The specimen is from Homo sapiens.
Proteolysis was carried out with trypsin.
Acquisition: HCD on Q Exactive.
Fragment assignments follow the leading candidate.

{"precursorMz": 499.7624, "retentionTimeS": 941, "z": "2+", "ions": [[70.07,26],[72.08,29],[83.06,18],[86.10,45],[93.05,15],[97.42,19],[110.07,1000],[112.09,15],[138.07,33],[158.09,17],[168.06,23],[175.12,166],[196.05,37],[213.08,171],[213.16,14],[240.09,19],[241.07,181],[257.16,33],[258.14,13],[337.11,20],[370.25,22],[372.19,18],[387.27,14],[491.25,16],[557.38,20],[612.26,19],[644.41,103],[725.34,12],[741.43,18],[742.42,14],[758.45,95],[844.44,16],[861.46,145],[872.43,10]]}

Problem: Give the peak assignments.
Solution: 175.12: y1 +R, 387.27: y3 +LV, 557.38: y5 +GL, 644.41: y6 +S, 758.45: y7 +N, 861.46: y8 +C, 241.07: b2 +HC, 612.26: b6, 725.34: b7 +L, 158.09: y1-NH3, 257.16: y2-NH3, 370.25: y3-NH3, 741.43: y7-NH3, 844.44: y8-NH3, 337.11: b3-H2O, 213.08: a2, 491.25: p-NH3²⁺, 213.16: internal LV, 258.14: internal SGL, 372.19: internal NSGL, 72.08: Imm-V, 86.10: Imm-L/I, 110.07: Imm-H, 112.09: Imm-R-NH3

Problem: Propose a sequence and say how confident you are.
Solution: {"HCNSGLLVR": "99%"}

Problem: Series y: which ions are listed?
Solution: y1, y3, y5, y6, y7 and y8.